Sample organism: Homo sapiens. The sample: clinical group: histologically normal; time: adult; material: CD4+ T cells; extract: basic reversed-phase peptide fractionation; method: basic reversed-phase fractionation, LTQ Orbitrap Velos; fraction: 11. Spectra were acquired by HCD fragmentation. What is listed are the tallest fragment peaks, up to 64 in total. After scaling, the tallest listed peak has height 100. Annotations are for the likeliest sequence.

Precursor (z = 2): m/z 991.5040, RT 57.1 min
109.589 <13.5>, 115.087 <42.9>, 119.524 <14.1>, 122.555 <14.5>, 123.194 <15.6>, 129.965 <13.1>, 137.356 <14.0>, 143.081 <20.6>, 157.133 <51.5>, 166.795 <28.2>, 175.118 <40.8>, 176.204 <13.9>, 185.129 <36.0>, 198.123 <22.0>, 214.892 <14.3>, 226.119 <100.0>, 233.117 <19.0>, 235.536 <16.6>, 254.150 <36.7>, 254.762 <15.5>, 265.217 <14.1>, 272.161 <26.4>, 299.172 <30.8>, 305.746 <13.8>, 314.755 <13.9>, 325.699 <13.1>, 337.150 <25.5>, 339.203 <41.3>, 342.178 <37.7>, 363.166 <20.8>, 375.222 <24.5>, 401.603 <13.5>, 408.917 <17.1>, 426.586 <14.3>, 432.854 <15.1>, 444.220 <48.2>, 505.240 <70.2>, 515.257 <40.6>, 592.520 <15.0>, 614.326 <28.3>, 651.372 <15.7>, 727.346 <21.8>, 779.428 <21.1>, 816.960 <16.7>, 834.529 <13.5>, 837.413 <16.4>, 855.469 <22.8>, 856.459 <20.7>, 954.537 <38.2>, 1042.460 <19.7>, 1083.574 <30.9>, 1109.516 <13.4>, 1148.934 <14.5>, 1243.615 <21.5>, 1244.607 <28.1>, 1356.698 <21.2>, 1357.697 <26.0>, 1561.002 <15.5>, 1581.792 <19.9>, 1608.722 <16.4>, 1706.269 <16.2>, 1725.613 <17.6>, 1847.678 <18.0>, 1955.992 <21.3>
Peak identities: 157.133 = a2 | 175.118 = y1 | 185.129 = b2 | 226.119 = internal-AGP | 254.150 = b3-H2O | 272.161 = b3 | 299.172 = internal-QVA | 339.203 = internal-PQL | 444.220 = y4 | 515.257 = y5 | 614.326 = y6 | 727.346 = internal-PQLC[Carbamidomethyl]EV | 855.469 = y8 | 954.537 = y9 | 1083.574 = y10 | 1243.615 = y11 | 1244.607 = y11 isotope | 1356.698 = y12 | 1357.697 = y12 isotope | 1581.792 = y14
Top candidate: ALSEPQLC[Carbamidomethyl]EVLQVAGPDR
Certainty: high
Close rivals: none in contention
Mods: carbamidomethylation on C8; Chemical formula: C84H140N24O29S; Monoisotopic mass: 1980.9939 Da; Mass error: -0.2 ppm; Matched intensity: 46%; Bond coverage: 12 of 17; Protein match: Zinc finger CCCH-type antiviral protein 1 (ZC3HAV1, Q7Z2W4); Residues: 31-48; Organism: Homo sapiens; Neutral mass: 1980.993 Da; Residues whose order the peaks leave open: A1-L2, P5-Q6, L11-Q12, G15-D17